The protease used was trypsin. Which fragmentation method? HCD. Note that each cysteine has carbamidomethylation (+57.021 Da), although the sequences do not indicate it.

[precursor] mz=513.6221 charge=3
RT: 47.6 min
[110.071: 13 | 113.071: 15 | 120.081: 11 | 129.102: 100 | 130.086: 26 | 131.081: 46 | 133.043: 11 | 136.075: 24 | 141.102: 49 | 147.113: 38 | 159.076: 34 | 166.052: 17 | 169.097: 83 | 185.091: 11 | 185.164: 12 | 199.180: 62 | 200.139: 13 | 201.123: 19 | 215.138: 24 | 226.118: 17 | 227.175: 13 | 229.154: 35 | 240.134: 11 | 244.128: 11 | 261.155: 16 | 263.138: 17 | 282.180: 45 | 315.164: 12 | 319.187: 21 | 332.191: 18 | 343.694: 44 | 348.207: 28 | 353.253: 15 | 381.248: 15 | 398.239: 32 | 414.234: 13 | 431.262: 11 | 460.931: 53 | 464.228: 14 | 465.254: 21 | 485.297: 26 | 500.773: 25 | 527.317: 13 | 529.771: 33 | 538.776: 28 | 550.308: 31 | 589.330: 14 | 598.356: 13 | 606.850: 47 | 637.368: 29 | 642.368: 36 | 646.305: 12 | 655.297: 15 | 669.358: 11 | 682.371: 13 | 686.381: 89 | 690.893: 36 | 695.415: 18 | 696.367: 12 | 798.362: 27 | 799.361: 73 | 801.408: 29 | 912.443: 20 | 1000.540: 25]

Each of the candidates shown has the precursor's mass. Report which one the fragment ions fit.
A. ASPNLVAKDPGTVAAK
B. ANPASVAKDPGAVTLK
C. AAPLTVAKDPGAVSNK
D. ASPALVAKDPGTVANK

The peptide is ASPALVAKDPGTVANK (D).

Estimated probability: 99%
Ions assigned: 147.113 -> y1; 261.155 -> y2; 131.081 -> y2²⁺; 332.191 -> y3; 431.262 -> y4; 589.330 -> y6; 686.381 -> y7; 343.694 -> y7²⁺; 801.408 -> y8; 465.254 -> y9²⁺; 1000.540 -> y10; 500.773 -> y10²⁺; 550.308 -> y11²⁺; 606.850 -> y12²⁺; 642.368 -> y13²⁺; 690.893 -> y14²⁺; 460.931 -> y14³⁺; 159.076 -> b2; 129.102 -> y1-H2O; 130.086 -> y1-NH3; 244.128 -> y2-NH3; 315.164 -> y3-NH3; 414.234 -> y4-NH3; 669.358 -> y7-NH3; 282.180 -> int(PAL); 381.248 -> int(PALV)